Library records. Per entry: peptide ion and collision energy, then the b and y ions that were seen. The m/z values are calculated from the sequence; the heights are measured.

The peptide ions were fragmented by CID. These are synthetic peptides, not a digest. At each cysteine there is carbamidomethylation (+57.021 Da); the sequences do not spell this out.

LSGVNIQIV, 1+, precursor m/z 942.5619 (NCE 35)
357.213 = 2 <b4>;
359.229 = 2 <y3>;
471.256 = 11 <b5>;
472.313 = 2 <y4>;
584.340 = 28 <b6>;
586.356 = 4 <y5>;
712.399 = 38 <b7>;
742.446 = 2 <y7>;
825.483 = 100 <b8>;
829.478 = 1 <y8>

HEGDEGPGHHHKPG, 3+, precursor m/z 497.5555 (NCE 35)
173.092 = 25 <y2>;
267.109 = 7 <b2>;
284.604 = 2 <b5(2+)>;
288.156 = 2 <y5(2+)>;
301.187 = 6 <y3>;
313.114 = 1 <b6(2+)>;
324.130 = 2 <b3>;
433.723 = 5 <y8(2+)>;
438.246 = 4 <y4>;
439.157 = 17 <b4>;
458.681 = 8 <b9(2+)>;
462.233 = 32 <y9(2+)>;
526.755 = 28 <y10(2+)>;
568.200 = 11 <b5>;
575.305 = 4 <y5>;
595.740 = 18 <b11(2+)>;
612.779 = 23 <y12(2+)>;
625.221 = 2 <b6>;
659.787 = 100 <b12(2+)>;
677.300 = 15 <y13(2+)>;
916.354 = 5 <b9>;
1052.502 = 7 <y10>;
1053.413 = 5 <b10>

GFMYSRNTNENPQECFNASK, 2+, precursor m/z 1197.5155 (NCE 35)
419.225 = 5 <y4>;
566.293 = 8 <y5>;
597.764 = 1 <y10(2+)>;
662.285 = 3 <y11(2+)>;
726.324 = 28 <y6>;
742.334 = 9 <b6>;
826.852 = 2 <y14(2+)>;
834.857 = 2 <b14(2+)>;
855.367 = 15 <y7>;
856.377 = 15 <b7>;
904.903 = 4 <y15(2+)>;
914.872 = 2 <b15(2+)>;
948.419 = 7 <y16(2+)>;
957.425 = 9 <b8>;
983.425 = 4 <y8>;
988.407 = 16 <b16(2+)>;
1029.950 = 6 <y17(2+)>;
1045.428 = 6 <b17(2+)>;
1071.468 = 23 <b9>;
1080.478 = 77 <y9>;
1095.471 = 8 <y18(2+)>;
1124.463 = 7 <b19(2+)>;
1200.510 = 6 <b10>;
1314.553 = 100 <b11>;
1323.563 = 6 <y11>;
1411.606 = 4 <b12>;
1437.606 = 5 <y12>;
1538.654 = 3 <y13>;
1539.665 = 22 <b13>;
1652.697 = 8 <y14>;
1668.707 = 31 <b14>;
1828.738 = 5 <b15>;
1895.830 = 1 <y16>;
1975.806 = 5 <b16>

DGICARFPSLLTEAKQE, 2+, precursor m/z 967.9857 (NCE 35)
404.214 = 5 <y3>;
446.170 = 1 <b4>;
475.251 = 8 <y4>;
509.774 = 1 <y9(2+)>;
517.208 = 1 <b5>;
558.301 = 5 <y10(2+)>;
559.277 = 3 <b10(2+)>;
604.294 = 4 <y5>;
615.819 = 3 <b11(2+)>;
631.835 = 1 <y11(2+)>;
666.342 = 4 <b12(2+)>;
673.309 = 11 <b6>;
705.341 = 10 <y6>;
709.886 = 3 <y12(2+)>;
730.864 = 5 <b13(2+)>;
745.404 = 3 <y13(2+)>;
766.382 = 10 <b14(2+)>;
818.425 = 8 <y7>;
820.377 = 25 <b7>;
825.419 = 9 <y14(2+)>;
830.430 = 7 <b15(2+)>;
881.961 = 7 <y15(2+)>;
894.459 = 99 <b16(2+)>;
910.472 = 100 <y16(2+)>;
917.430 = 6 <b8>;
931.509 = 11 <y8>;
1004.462 = 5 <b9>;
1018.542 = 2 <y9>;
1115.594 = 14 <y10>;
1117.546 = 17 <b10>;
1230.630 = 29 <b11>;
1262.663 = 6 <y11>;
1331.678 = 11 <b12>;
1418.764 = 3 <y12>;
1460.720 = 26 <b13>;
1489.801 = 3 <y13>;
1531.757 = 26 <b14>;
1659.852 = 14 <b15>

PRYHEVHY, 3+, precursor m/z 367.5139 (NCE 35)
182.081 = 36 <y1>;
209.116 = 2 <b3(2+)>;
254.161 = 6 <b2>;
277.645 = 24 <b4(2+)>;
319.140 = 8 <y2>;
342.167 = 18 <b5(2+)>;
391.701 = 6 <b6(2+)>;
417.224 = 2 <b3>;
418.208 = 9 <y3>;
424.190 = 4 <y6(2+)>;
460.230 = 100 <b7(2+)>;
502.241 = 4 <y7(2+)>;
547.251 = 14 <y4>;
554.283 = 8 <b4>;
683.326 = 4 <b5>;
684.310 = 2 <y5>;
782.394 = 19 <b6>

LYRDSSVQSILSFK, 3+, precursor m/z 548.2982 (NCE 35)
247.652 = 8 <y4(2+)>;
277.155 = 3 <b2>;
294.181 = 8 <y2>;
304.194 = 3 <y5(2+)>;
347.710 = 8 <y6(2+)>;
361.677 = 11 <b6(2+)>;
381.213 = 34 <y3>;
411.211 = 61 <b7(2+)>;
433.256 = 5 <b3>;
461.274 = 32 <y8(2+)>;
475.241 = 68 <b8(2+)>;
494.297 = 58 <y4>;
504.790 = 18 <y9(2+)>;
518.757 = 24 <b9(2+)>;
575.299 = 24 <b10(2+)>;
605.819 = 21 <y11(2+)>;
607.381 = 29 <y5>;
631.841 = 21 <b11(2+)>;
635.315 = 11 <b5>;
675.357 = 18 <b12(2+)>;
683.870 = 18 <y12(2+)>;
694.413 = 97 <y6>;
722.347 = 26 <b6>;
748.891 = 11 <b13(2+)>;
765.402 = 13 <y13(2+)>;
821.415 = 50 <b7>;
822.472 = 100 <y7>;
949.474 = 5 <b8>;
1036.506 = 3 <b9>

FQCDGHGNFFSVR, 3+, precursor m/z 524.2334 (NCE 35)
276.134 = 10 <b2>;
361.219 = 3 <y3>;
373.140 = 2 <b6(2+)>;
436.165 = 2 <b3>;
458.672 = 2 <b8(2+)>;
482.243 = 1 <y8(2+)>;
508.288 = 5 <y4>;
510.754 = 8 <y9(2+)>;
551.192 = 2 <b4>;
568.268 = 4 <y10(2+)>;
648.283 = 100 <y11(2+)>;
655.356 = 3 <y5>;
712.312 = 5 <y12(2+)>;
826.421 = 3 <y7>

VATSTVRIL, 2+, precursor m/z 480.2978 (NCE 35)
171.113 = 30 <b2>;
245.186 = 20 <y2>;
272.160 = 30 <b3>;
359.193 = 10 <b4>;
395.245 = 60 <y7(2+)>;
401.287 = 50 <y3>;
414.751 = 70 <b8(2+)>;
430.764 = 60 <y8(2+)>;
460.240 = 30 <b5>;
500.355 = 70 <y4>;
601.403 = 40 <y5>;
688.435 = 40 <y6>;
715.410 = 30 <b7>;
789.483 = 100 <y7>;
828.494 = 30 <b8>

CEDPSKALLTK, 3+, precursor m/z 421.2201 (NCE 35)
147.113 = 2 <y1>;
248.160 = 2 <y2>;
273.186 = 2 <y5(2+)>;
290.081 = 7 <b2>;
337.234 = 2 <y6(2+)>;
361.245 = 6 <y3>;
380.750 = 3 <y7(2+)>;
394.666 = 2 <b7(2+)>;
405.107 = 62 <b3>;
429.276 = 100 <y8(2+)>;
474.329 = 5 <y4>;
486.790 = 12 <y9(2+)>;
507.750 = 2 <b9(2+)>;
545.366 = 11 <y5>;
551.311 = 4 <y10(2+)>;
558.274 = 2 <b10(2+)>;
589.192 = 2 <b5>;
673.461 = 5 <y6>;
760.493 = 4 <y7>

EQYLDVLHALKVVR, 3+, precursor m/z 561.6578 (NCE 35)
175.119 = 10 <y1>;
251.179 = 3 <y4(2+)>;
258.108 = 5 <b2>;
274.187 = 8 <y2>;
343.240 = 1 <y6(2+)>;
373.256 = 23 <y3>;
421.172 = 7 <b3>;
468.311 = 4 <y8(2+)>;
499.751 = 3 <b8(2+)>;
501.351 = 2 <y4>;
517.845 = 3 <y9(2+)>;
534.256 = 8 <b4>;
535.269 = 20 <b9(2+)>;
575.359 = 1 <y10(2+)>;
591.811 = 2 <b10(2+)>;
614.435 = 2 <y5>;
631.901 = 3 <y11(2+)>;
649.283 = 36 <b5>;
655.859 = 10 <b11(2+)>;
685.472 = 2 <y6>;
705.393 = 45 <b12(2+)>;
713.432 = 22 <y12(2+)>;
748.351 = 4 <b6>;
754.927 = 6 <b13(2+)>;
777.462 = 100 <y13(2+)>;
822.531 = 2 <y7>;
861.435 = 3 <b7>;
998.494 = 2 <b8>;
1069.531 = 1 <b9>

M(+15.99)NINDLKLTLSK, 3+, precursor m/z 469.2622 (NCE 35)
147.113 = 1 <y1>;
234.145 = 6 <y2>;
281.184 = 2 <y5(2+)>;
347.229 = 8 <y3>;
375.170 = 2 <b3>;
423.213 = 8 <b7(2+)>;
448.277 = 100 <y4>;
459.287 = 13 <y8(2+)>;
479.755 = 1 <b8(2+)>;
516.308 = 3 <y9(2+)>;
530.279 = 3 <b9(2+)>;
561.361 = 43 <y5>;
572.850 = 13 <y10(2+)>;
586.821 = 3 <b10(2+)>;
604.240 = 4 <b5>;
629.872 = 6 <y11(2+)>;
845.419 = 2 <b7>

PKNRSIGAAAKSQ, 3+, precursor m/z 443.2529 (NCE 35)
147.076 = 30 <y1>;
217.124 = 7 <y4(2+)>;
226.155 = 15 <b2>;
234.108 = 15 <y2>;
288.161 = 4 <y6(2+)>;
316.672 = 4 <y7(2+)>;
340.198 = 15 <b3>;
348.711 = 78 <b6(2+)>;
362.203 = 7 <y3>;
377.222 = 22 <b7(2+)>;
412.741 = 56 <b8(2+)>;
416.730 = 26 <y9(2+)>;
433.241 = 37 <y4>;
448.259 = 7 <b9(2+)>;
483.778 = 63 <b10(2+)>;
496.299 = 7 <b4>;
504.278 = 30 <y5>;
547.825 = 52 <b11(2+)>;
551.802 = 100 <y11(2+)>;
575.315 = 11 <y6>;
583.331 = 37 <b5>;
591.341 = 63 <b12(2+)>;
615.849 = 89 <y12(2+)>;
632.336 = 37 <y7>;
696.415 = 11 <b6>;
966.548 = 11 <b10>

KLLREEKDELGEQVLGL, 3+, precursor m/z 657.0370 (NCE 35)
189.123 = 2 <y2>;
302.207 = 4 <y3>;
571.314 = 1 <b9(2+)>;
627.856 = 5 <b10(2+)>;
720.888 = 5 <b12(2+)>;
784.918 = 11 <b13(2+)>;
834.452 = 70 <b14(2+)>;
864.462 = 2 <y15(2+)>;
890.994 = 100 <b15(2+)>;
919.505 = 34 <b16(2+)>;
921.004 = 11 <y16(2+)>

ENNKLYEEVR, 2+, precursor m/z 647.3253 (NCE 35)
244.093 = 3 <b2>;
274.187 = 29 <y2>;
348.172 = 2 <y5(2+)>;
403.230 = 31 <y3>;
404.714 = 3 <y6(2+)>;
446.214 = 2 <b7(2+)>;
486.231 = 14 <b4>;
510.735 = 1 <b8(2+)>;
525.783 = 45 <y8(2+)>;
532.273 = 58 <y4>;
560.269 = 2 <b9(2+)>;
582.804 = 26 <y9(2+)>;
599.315 = 9 <b5>;
695.336 = 100 <y5>;
762.378 = 4 <b6>;
808.420 = 46 <y6>;
891.421 = 7 <b7>;
1020.463 = 7 <b8>;
1050.558 = 5 <y8>;
1119.532 = 9 <b9>;
1164.601 = 1 <y9>